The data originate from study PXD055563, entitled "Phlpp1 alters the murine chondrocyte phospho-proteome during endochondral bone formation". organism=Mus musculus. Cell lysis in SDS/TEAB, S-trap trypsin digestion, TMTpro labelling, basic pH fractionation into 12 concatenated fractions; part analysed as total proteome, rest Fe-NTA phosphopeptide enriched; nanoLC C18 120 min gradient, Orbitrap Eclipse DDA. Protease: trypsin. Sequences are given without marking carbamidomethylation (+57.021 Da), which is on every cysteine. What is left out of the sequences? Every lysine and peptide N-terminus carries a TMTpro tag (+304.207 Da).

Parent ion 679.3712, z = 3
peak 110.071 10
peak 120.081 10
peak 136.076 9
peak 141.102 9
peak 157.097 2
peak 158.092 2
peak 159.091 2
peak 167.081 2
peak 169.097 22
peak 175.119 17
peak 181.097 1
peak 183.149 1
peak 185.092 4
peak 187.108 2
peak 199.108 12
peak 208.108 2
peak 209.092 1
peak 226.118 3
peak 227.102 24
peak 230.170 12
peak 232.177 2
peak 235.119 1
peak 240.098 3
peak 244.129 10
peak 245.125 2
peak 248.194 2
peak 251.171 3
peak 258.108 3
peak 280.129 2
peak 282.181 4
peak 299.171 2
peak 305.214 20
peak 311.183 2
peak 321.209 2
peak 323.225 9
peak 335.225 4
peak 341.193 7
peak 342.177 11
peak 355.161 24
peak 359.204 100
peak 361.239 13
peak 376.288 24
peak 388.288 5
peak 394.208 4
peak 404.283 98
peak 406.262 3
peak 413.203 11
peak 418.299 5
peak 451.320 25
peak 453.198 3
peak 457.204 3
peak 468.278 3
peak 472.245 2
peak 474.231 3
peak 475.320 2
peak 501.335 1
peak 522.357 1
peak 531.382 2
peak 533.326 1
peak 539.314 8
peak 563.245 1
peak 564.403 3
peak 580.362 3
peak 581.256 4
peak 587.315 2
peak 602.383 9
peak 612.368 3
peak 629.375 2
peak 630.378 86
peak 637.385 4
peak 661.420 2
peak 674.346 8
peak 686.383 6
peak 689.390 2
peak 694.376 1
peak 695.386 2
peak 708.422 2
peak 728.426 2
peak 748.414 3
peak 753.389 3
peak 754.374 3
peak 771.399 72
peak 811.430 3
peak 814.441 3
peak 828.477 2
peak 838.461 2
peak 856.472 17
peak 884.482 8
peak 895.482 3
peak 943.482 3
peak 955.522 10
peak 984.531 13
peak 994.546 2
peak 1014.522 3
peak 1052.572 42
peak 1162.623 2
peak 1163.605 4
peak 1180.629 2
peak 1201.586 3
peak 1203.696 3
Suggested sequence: VPEPEQPALPSLDPSR
Confidence in the match: confident
PTMs: only the fixed ones
Chemical formula: C84[13C]7H147N21[15N]2O29
Calculated monoisotopic mass: 2035.0911 Da
Share of listed intensity explained: 76%
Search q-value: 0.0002
Protein's organism: Mus musculus
Order taken from the database: P4-E5, P14-S15
Annotated peaks:
359.204,y3
404.283,b1
630.378,b3
771.399,y7
1052.572,y10
355.161,int. PEQ
227.102,int. PE
376.288,a1
169.097,int. PA
305.214,tag ion
856.472,b5
175.119,y1
984.531,b6
199.108,int. PE-CO
342.177,y3-NH3
413.203,int. PSLD
955.522,y9
141.102,int. PA-CO
602.383,a3
674.346,y6
884.482,y8
341.193,y3-H2O
185.092,int. PS
282.181,int. PAL
1163.605,y11-NH3
581.256,int. PEPEQ
754.374,y7-NH3
226.118,int. QP
612.368,b3-H2O
453.198,int. PEPE
240.098,int. EQ-H2O
457.204,y4-NH3
753.389,y7-H2O
474.231,y4
258.108,int. EQ
587.315,y5
828.477,a5
158.092,y1-NH3
167.081,int. PS-H2O
245.125,y2-NH3
1180.629,y11
1162.623,y11-H2O
838.461,b5-H2O
157.097,int. PS-CO
209.092,int. PE-H2O
501.335,b2